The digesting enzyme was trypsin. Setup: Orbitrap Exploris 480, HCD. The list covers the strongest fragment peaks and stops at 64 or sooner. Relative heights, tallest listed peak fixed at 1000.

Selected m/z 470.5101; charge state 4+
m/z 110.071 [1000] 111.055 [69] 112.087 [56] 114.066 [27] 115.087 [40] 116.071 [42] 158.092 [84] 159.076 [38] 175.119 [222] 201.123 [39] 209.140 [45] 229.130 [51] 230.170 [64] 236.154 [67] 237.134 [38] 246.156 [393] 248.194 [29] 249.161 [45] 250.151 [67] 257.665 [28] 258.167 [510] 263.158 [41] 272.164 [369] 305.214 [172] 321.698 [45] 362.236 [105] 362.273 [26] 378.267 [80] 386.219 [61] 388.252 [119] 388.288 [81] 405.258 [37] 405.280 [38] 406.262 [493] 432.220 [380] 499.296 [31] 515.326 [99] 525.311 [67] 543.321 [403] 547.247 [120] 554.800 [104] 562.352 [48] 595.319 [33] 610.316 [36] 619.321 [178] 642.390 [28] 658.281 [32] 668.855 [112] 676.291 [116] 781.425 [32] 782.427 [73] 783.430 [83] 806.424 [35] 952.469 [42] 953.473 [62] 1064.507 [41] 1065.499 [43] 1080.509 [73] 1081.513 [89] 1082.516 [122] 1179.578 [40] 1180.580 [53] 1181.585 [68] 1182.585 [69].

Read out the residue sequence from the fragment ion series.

The neutral mass of the precursor (m/z 470.5101, 4+) is 1878.011 Da.

y ladder (C-terminus first), start = water + proton (19.018):
y1 175.119: +156.101 = R
y2 246.156: +71.037 = A
y ion 432.220: +186.064 = perhaps W, or A + D, or E + G (order unknown)
y ion 547.247: +115.027 = D
y ion 676.291: +129.044 = E
Difference between MH+ and the last y ion: 1202.73 = an unassigned stretch

b ladder from the N-terminus, baseline proton = 1.007:
b1 406.262: +405.255 = T with the terminal +304.21
b2 543.321: +137.059 = H
b3 642.390: +99.069 = V

Across the two ladders, b 642.390 to the complement of y 676.291: 561.34 = perhaps E + K(+304.21) (order unknown)

The steps fix [TMTpro]-THV(561.34 Da)ED(186.064 Da)AR, where a mass stands for residues that they leave open.

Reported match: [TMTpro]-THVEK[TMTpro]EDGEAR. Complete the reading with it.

The gap of 561.34 is EK[TMTpro], calculated 561.345.
The gap of 186.064 is GE, calculated 186.064.
Peptide mass: 1878.009 Da (calculated).

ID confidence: 99%
Labelled peaks: immonium H 110.071, immonium R-NH3 112.087, y1-NH3 158.092, y1 175.119, int. HV-CO 209.140, y2-NH3 229.130, int. HV 237.134, y2 246.156, b2-H2O++ 263.158, b2++ 272.164, tag ion 305.214, b3++ 321.698, a1 378.267, b4++ 386.219, b1 406.262, y4 432.220, a2 515.326, b2-H2O 525.311, b2 543.321, y5 547.247, y7++ 554.800, int. EK[TMTpro] 562.352, y8-H2O++ 610.316, y8++ 619.321, b3 642.390, y6-H2O 658.281, y9++ 668.855, y6 676.291, int. EK[TMTpro]ED 806.424